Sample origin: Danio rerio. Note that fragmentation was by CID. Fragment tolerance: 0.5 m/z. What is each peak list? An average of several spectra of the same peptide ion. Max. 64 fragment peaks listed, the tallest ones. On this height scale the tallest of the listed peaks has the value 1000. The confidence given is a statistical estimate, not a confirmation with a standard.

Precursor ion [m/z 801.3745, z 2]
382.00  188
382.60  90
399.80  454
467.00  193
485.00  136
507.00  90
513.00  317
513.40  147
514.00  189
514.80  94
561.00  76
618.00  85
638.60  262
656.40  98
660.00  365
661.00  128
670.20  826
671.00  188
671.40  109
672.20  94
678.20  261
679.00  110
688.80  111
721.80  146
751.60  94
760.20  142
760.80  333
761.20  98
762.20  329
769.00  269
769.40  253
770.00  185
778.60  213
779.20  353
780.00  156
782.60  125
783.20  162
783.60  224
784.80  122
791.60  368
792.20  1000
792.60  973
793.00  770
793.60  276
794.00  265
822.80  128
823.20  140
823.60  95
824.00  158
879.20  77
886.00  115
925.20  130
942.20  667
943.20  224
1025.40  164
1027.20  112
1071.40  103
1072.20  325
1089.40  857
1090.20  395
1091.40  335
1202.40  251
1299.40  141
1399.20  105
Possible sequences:
#1 FDHIFYTGNGM[+15.9949]VGK: 99%
Modifications: oxidation on M11
Molecular formula: C73H104N18O21S
Monoisotopic mass: 1600.7344 Da
Cleavages seen: 8 of 13
Ions assigned:
382.00  188 <b_3-H2O>
382.60  90 <n/a>
399.80  454 <b_3>
467.00  193 <n/a>
485.00  136 <a_4>
507.00  90 <y_5>
513.00  317 <b_4>
513.40  147 <n/a>
514.00  189 <n/a>
514.80  94 <n/a>
561.00  76 <n/a>
618.00  85 <n/a>
638.60  262 <n/a>
656.40  98 <n/a>
660.00  365 <b_5>
661.00  128 <b_5 isotope>
670.20  826 <y_12 2+>
671.00  188 <n/a>
671.40  109 <n/a>
672.20  94 <n/a>
678.20  261 <y_7>
679.00  110 <n/a>
688.80  111 <n/a>
721.80  146 <n/a>
751.60  94 <n/a>
760.20  142 <n/a>
760.80  333 <n/a>
761.20  98 <n/a>
762.20  329 <n/a>
769.00  269 <n/a>
769.40  253 <n/a>
770.00  185 <n/a>
778.60  213 <n/a>
779.20  353 <y_8>
780.00  156 <n/a>
782.60  125 <n/a>
783.20  162 <n/a>
783.60  224 <n/a>
784.80  122 <n/a>
791.60  368 <n/a>
792.20  1000 <precursor-H2O 2+>
792.60  973 <n/a>
793.00  770 <n/a>
793.60  276 <n/a>
794.00  265 <n/a>
822.80  128 <n/a>
823.20  140 <b_6>
823.60  95 <n/a>
824.00  158 <n/a>
879.20  77 <n/a>
886.00  115 <n/a>
925.20  130 <y_9-NH3>
942.20  667 <y_9>
943.20  224 <y_9 isotope>
1025.40  164 <n/a>
1027.20  112 <n/a>
1071.40  103 <y_10-H2O>
1072.20  325 <n/a>
1089.40  857 <y_10>
1090.20  395 <n/a>
1091.40  335 <n/a>
1202.40  251 <y_11>
1299.40  141 <b_11>
1399.20  105 <n/a>